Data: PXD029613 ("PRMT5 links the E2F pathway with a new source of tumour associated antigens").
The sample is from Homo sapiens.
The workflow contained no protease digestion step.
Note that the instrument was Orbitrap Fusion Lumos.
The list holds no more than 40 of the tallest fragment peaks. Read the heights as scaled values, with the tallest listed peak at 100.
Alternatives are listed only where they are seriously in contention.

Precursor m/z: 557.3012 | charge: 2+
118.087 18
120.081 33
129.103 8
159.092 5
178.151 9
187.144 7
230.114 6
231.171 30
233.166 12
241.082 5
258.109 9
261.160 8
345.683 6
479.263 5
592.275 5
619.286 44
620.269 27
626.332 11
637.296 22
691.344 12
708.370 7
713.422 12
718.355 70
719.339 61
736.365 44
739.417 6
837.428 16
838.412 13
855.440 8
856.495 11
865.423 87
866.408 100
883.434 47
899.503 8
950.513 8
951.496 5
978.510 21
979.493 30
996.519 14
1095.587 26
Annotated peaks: 118.087 (y1), 231.171 (y2), 856.495 (y7), 258.109 (b2), 637.296 (b5), 736.365 (b6), 883.434 (b7), 996.519 (b8), 241.082 (b2-NH3), 619.286 (b5-H2O), 620.269 (b5-NH3), 718.355 (b6-H2O), 719.339 (b6-NH3), 865.423 (b7-H2O), 866.408 (b7-NH3), 978.510 (b8-H2O), 979.493 (b8-NH3), 230.114 (a2), 708.370 (a6), 855.440 (a7), 233.166 (internal-FL-CO), 261.160 (internal-FL), 479.263 (internal-IEHV), 120.081 (Imm-F)
Peptide: QEIEHVFLV
Assignment confidence: 99%
Lower-ranked matches: -
Modified residues: none
Molecular formula: C52H80N12O15
Precursor mass error: +1.1 ppm
Intensity explained: 82%
Source protein: Serine/threonine-protein kinase 32C (STK32C, Q86UX6)
Location: 146-154
Organism: Homo sapiens
Order not shown by the fragments: Q1-E2, I3-H5